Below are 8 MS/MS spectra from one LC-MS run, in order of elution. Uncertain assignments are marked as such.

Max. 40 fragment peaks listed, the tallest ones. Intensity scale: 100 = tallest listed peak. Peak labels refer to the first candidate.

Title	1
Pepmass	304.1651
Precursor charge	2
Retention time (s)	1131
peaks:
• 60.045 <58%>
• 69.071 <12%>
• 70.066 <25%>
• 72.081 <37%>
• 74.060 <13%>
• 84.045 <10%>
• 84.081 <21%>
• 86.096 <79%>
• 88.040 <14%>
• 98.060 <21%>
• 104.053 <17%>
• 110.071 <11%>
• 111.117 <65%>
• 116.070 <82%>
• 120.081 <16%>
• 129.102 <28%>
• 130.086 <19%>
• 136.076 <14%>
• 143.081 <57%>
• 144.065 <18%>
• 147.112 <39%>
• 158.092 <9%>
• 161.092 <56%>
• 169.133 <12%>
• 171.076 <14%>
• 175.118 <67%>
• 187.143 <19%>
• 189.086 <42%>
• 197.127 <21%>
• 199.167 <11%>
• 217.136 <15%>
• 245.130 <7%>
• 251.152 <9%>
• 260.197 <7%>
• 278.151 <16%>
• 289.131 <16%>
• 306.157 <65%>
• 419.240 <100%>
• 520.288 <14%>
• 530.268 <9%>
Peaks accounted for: no ion series assigned
First choice: no peptide assigned

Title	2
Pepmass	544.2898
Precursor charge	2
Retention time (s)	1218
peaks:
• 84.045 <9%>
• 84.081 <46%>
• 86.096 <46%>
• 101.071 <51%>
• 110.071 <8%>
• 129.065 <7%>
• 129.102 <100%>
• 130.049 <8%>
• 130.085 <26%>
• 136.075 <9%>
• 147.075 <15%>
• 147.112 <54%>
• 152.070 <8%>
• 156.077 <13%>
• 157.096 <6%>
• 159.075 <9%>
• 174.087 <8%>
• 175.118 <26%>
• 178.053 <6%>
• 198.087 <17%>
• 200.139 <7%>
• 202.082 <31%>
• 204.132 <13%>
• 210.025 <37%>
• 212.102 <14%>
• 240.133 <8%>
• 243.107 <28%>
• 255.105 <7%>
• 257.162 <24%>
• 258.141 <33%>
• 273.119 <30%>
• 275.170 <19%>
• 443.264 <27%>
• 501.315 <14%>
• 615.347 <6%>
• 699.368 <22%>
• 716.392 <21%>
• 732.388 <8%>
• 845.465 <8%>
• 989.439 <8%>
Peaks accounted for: 147.112 (y1), 275.170 (y2), 443.264 (y4), 615.347 (y6), 716.392 (y7), 202.082 (b2), 273.119 (b3), 129.102 (y1-H2O), 130.085 (y1-NH3), 257.162 (y2-H2O), 699.368 (y7-NH3), 255.105 (b3-H2O), 174.087 (a2), 240.133 (internal APA), 84.045 (imm Q-NH3), 84.081 (imm K-NH3), 101.071 (imm Q)
First choice: NSAVTTAPAQK (98%)

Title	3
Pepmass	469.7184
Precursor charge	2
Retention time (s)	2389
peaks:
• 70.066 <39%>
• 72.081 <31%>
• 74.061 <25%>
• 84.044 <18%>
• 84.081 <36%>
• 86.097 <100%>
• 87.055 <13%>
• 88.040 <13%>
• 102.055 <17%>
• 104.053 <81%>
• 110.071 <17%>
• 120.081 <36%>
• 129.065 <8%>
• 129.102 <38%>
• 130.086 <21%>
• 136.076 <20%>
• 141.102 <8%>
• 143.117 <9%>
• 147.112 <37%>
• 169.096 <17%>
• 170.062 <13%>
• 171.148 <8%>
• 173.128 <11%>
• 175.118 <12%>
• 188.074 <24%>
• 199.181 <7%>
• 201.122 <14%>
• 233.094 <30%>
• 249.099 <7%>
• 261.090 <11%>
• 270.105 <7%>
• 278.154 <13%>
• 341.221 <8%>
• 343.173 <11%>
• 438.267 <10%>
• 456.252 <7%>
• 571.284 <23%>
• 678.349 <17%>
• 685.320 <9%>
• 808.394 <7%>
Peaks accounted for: 147.112 (y1), 278.154 (y2), 678.349 (y6), 261.090 (b2), 129.102 (y1-H2O), 130.086 (y1-NH3), 233.094 (a2), 74.061 (imm T), 84.044 (imm E-H2O), 84.081 (imm K-NH3), 86.097 (imm L/I), 102.055 (imm E), 104.053 (imm M)
First choice: MEGTEIMK (35%)

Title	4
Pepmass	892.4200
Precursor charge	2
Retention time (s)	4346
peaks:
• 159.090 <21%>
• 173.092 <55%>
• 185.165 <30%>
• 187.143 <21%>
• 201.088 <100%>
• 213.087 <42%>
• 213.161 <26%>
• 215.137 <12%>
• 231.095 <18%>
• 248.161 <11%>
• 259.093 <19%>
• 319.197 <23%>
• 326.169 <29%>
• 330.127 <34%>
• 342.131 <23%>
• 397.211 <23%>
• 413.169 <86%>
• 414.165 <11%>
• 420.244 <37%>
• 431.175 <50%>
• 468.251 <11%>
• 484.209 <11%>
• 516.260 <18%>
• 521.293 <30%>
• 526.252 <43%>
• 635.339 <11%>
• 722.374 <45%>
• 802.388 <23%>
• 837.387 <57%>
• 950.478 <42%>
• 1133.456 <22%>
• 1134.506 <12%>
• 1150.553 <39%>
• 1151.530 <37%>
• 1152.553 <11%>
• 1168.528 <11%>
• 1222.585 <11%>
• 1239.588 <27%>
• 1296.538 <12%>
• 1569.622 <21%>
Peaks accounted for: no ion series assigned
First choice: no peptide assigned

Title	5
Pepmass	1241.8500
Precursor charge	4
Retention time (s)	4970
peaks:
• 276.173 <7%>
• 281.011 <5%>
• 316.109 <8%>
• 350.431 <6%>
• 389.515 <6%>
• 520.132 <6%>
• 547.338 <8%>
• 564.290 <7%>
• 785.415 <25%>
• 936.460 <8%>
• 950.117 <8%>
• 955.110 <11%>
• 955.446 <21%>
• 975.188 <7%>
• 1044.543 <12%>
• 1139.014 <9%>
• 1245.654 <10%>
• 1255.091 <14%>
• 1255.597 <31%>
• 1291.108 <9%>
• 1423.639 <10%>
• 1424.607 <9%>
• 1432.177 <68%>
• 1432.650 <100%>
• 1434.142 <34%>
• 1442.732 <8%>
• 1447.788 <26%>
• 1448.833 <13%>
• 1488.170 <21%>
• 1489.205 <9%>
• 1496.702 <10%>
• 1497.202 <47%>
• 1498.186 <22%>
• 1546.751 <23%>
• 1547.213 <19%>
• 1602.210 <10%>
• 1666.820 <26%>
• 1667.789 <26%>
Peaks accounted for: no ion series assigned
First choice: none found

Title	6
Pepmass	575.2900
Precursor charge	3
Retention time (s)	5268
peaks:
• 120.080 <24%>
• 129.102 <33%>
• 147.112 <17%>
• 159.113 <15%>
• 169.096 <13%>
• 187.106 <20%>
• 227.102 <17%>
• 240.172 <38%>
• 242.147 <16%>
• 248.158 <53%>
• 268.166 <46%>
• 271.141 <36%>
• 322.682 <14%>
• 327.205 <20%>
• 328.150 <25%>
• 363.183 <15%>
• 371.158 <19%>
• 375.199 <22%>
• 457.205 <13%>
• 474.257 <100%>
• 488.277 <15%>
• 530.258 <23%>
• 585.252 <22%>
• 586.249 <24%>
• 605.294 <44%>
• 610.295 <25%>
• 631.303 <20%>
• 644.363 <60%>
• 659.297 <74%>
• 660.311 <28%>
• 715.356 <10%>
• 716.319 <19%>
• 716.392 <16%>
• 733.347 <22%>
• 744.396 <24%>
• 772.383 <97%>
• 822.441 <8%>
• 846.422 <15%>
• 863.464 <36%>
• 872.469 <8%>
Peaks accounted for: no ion series assigned
First choice: not identified

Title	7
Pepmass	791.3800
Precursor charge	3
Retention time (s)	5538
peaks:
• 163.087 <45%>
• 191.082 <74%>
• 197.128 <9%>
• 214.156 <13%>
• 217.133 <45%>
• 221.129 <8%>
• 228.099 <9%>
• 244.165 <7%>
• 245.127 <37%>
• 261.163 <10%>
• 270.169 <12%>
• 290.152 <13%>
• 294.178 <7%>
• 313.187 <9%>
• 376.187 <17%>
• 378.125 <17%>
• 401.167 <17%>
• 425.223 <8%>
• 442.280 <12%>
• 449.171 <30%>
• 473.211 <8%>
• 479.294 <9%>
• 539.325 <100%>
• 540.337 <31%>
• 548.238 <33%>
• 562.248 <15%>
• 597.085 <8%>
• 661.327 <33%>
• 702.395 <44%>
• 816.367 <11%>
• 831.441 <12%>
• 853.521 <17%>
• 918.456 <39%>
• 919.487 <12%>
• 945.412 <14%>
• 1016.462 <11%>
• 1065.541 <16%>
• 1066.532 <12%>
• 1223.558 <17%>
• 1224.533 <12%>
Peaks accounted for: no ion series assigned
First choice: unknown

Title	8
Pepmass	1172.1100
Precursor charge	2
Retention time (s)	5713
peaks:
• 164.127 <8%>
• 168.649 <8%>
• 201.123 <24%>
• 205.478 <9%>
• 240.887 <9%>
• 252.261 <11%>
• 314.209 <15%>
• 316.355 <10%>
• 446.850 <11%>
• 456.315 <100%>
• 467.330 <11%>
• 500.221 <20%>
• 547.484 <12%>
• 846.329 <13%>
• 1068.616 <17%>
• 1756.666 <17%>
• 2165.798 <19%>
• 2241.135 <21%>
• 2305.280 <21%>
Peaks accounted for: no ion series assigned
First choice: unknown

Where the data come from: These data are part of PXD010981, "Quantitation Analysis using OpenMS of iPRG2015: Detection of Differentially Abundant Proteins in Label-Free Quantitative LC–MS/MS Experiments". Species of origin: Saccharomyces cerevisiae. Benchmark study testing how statistical analysis affects the detection of differentially abundant proteins in label-free LC-MS/MS. Four samples with a constant yeast tryptic digest background were spiked with six proteins at different known amounts, and each sample was analysed in three acquisitions. This project holds the OpenMS analysis exported to mzTab. Sample details: strain: S288c (ATCC 204508); material: tryptic digest of whole cells with spiked-in protein digests; spike-in mixture: sample 1. Protease used: trypsin. Instrument used: Q Exactive. Fragmentation used: HCD.